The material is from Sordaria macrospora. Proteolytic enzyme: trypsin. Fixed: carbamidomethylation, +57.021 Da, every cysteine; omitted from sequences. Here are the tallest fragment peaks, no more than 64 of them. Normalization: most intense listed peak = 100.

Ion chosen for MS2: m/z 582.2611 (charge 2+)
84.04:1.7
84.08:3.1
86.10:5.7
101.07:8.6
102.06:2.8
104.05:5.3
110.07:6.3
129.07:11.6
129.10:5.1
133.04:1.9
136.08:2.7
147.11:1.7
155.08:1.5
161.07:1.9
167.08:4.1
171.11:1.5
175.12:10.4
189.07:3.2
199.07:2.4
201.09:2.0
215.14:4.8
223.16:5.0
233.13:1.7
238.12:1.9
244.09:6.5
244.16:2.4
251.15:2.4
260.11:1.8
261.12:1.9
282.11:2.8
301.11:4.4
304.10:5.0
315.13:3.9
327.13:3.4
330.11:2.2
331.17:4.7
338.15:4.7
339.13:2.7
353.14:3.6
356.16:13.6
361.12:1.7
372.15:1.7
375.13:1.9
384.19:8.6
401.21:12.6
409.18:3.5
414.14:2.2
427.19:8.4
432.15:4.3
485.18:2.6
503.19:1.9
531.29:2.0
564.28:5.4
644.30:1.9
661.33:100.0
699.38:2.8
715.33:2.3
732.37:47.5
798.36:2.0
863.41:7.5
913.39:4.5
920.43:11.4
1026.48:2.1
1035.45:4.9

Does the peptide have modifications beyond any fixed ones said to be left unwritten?
Negative.

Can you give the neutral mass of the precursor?
It is 1162.508 Da, since (m/z − 1.00728) × 2 gives that value.

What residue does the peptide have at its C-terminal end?
The residue is arginine (R).

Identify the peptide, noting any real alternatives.
GADGMAPYPER (0.99)

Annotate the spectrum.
[(84.04, "immonium E-H2O"), (101.07, "a2+"), (102.06, "immonium E"), (104.05, "immonium M"), (129.07, "b2+"), (136.08, "immonium Y"), (161.07, "internal GM-CO"), (175.12, "y1+"), (189.07, "internal GM"), (233.13, "internal PY-CO"), (244.09, "b3+"), (260.11, "internal GMA"), (261.12, "internal PY"), (301.11, "b4+"), (304.10, "internal DGM"), (331.17, "y5++"), (375.13, "internal ADGM"), (384.19, "y3-NH3+"), (401.21, "y3+"), (414.14, "b5-H2O+"), (432.15, "b5+"), (485.18, "b6-H2O+"), (503.19, "b6+"), (564.28, "y4+"), (644.30, "y5-NH3+"), (661.33, "y5+"), (715.33, "y6-NH3+"), (732.37, "y6+"), (863.41, "y7+"), (920.43, "y8+"), (1035.45, "y9+")]

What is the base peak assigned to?
m/z 661.33 is identified as y5+, representing the last 5 residues (PYPER), charge 1+.